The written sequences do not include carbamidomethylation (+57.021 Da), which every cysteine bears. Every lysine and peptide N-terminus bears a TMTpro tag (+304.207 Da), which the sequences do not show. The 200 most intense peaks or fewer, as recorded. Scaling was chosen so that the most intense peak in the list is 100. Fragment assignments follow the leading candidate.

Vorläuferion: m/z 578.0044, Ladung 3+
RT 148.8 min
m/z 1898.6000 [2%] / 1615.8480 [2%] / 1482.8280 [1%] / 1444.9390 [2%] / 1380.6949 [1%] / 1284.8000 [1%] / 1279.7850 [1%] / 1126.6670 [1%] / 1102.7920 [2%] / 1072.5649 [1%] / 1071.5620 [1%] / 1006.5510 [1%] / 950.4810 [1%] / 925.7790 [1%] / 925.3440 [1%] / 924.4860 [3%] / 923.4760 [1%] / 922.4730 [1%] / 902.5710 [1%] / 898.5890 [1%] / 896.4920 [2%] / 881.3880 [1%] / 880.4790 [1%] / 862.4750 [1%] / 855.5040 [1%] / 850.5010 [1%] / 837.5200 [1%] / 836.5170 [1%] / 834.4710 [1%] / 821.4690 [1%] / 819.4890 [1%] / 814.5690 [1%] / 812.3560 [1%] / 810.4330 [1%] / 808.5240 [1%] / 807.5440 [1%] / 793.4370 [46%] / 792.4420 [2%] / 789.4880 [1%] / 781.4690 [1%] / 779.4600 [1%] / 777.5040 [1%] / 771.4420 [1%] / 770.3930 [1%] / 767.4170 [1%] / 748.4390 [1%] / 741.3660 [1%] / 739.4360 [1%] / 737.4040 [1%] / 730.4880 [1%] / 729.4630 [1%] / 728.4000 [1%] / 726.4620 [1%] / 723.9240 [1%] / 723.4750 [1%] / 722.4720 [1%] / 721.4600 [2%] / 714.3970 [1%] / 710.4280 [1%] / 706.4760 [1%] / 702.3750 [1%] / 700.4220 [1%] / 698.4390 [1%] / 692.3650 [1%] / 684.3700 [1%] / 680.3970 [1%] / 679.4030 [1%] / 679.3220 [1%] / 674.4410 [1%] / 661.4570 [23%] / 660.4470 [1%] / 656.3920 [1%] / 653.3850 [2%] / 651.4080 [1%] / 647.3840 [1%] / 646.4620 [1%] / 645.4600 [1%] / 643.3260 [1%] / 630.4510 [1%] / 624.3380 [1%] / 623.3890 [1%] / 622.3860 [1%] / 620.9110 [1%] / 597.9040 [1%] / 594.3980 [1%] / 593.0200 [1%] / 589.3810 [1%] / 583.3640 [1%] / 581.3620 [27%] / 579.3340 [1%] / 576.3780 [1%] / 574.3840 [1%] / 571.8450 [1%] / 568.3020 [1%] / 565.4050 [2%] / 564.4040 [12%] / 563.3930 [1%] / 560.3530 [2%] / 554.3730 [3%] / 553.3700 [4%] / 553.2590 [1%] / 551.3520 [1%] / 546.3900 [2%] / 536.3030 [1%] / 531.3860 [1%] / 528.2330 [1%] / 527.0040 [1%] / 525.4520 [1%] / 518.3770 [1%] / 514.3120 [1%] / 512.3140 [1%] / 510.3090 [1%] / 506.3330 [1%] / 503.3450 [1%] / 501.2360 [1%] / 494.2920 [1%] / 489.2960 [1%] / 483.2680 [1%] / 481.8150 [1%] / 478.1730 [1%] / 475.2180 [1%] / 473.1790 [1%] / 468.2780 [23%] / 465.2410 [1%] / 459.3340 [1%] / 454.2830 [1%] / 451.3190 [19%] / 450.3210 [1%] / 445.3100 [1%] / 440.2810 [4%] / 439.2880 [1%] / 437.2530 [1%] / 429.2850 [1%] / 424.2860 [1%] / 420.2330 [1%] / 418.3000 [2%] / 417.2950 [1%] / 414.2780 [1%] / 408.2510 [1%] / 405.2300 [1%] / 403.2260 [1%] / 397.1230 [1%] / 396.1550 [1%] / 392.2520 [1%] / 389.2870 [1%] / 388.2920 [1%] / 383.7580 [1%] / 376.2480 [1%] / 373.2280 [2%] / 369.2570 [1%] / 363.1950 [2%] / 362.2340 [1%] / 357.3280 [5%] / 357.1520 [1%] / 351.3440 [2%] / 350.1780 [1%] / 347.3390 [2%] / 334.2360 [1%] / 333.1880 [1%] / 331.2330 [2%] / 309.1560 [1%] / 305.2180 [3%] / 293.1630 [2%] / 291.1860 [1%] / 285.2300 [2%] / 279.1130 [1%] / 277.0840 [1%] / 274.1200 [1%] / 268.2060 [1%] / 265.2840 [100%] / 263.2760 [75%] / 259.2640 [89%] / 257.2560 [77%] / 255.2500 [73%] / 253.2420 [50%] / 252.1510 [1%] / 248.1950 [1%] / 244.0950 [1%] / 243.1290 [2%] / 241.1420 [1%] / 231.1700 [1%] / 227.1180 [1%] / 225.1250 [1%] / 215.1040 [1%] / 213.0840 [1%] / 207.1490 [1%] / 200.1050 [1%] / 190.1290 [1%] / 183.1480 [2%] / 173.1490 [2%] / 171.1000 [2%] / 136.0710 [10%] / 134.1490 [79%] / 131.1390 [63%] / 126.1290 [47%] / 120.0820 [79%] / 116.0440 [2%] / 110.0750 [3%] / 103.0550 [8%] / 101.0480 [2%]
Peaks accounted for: 451.3190 y1 +K, 564.4040 y2 +I, 661.4570 y3 +P, 331.2330 y3^2, 808.5240 y4 +F, 468.2780 b1 +Y, 581.3620 b2 +L, 793.4370 b4 +PD, 924.4860 b5 +M, 546.3900 y2-H2O, 440.2810 a1, 553.3700 a2, 896.4920 a5, 120.0820 imm(F), 126.1290 reporter ion, 131.1390 reporter ion, 134.1490 reporter ion, 554.3730 a2+i, 565.4050 y2+i
Assignment: YLPDMFPIK 0.99
Error: -0.7 ppm
Matched intensity: 41%
Organism: Cricetulus griseus

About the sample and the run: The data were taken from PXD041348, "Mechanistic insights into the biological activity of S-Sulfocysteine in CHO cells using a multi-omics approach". The sample is from Cricetulus griseus. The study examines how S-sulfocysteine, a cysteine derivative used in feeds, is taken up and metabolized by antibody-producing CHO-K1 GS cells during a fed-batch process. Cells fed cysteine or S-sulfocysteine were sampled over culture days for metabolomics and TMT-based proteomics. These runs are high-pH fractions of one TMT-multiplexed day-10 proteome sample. Conditions of this sample: run type: fraction series; strain: CHO-K1 GS; material: cells; extract: tryptic peptides, high pH reversed-phase fraction; fraction: fraction 4. The protease used was trypsin. The data come from timsTOF Pro.